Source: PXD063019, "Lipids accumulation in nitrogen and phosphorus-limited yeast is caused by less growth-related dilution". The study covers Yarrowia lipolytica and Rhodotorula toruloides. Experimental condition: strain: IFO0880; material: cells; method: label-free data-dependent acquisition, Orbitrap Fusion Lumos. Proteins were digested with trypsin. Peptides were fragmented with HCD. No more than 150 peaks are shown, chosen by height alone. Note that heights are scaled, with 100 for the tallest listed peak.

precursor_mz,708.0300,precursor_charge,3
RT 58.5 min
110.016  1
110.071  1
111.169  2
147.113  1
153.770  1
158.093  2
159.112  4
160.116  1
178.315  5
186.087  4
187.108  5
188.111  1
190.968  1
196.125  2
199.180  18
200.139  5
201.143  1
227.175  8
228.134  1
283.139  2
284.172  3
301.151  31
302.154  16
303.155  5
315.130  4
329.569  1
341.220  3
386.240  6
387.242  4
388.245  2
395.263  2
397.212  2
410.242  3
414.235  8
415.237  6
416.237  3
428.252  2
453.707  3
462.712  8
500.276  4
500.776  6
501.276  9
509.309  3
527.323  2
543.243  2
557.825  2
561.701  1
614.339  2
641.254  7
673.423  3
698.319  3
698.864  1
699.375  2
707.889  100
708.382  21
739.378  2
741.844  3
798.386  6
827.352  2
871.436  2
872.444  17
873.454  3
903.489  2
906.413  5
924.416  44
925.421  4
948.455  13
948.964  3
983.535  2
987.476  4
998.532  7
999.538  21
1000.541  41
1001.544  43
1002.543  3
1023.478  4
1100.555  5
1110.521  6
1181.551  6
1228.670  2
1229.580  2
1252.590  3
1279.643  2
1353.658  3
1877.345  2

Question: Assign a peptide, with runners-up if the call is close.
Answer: LINSVIETAASVPEGQNDHK
Confidence: secure, 99%
Other candidates: n/a

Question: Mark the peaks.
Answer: 924.42 -> y8, 301.15 -> NSV internal, 199.18 -> a2, 948.46 -> y18(2+), 414.24 -> INSV internal, 462.71 -> y8(2+), 227.18 -> b2, 641.25 -> PEGQND internal, 1110.52 -> y10, 798.39 -> y15(2+), 1181.55 -> y11, 906.41 -> y8-H2O, 925.42 -> y8 13C, 315.13 -> EGQ internal, 1023.48 -> y9, 741.84 -> y14(2+), 453.71 -> y8-H2O(2+), 509.31 -> b5-H2O, 1252.59 -> y12, 698.32 -> y6, 341.22 -> b3, 410.24 -> b4-H2O, 948.96 -> y18(2+) 13C, 284.17 -> y2, 527.32 -> b5, 428.25 -> b4, 283.14 -> NSV-H2O internal, 827.35 -> y7, 147.11 -> y1, 110.07 -> imm H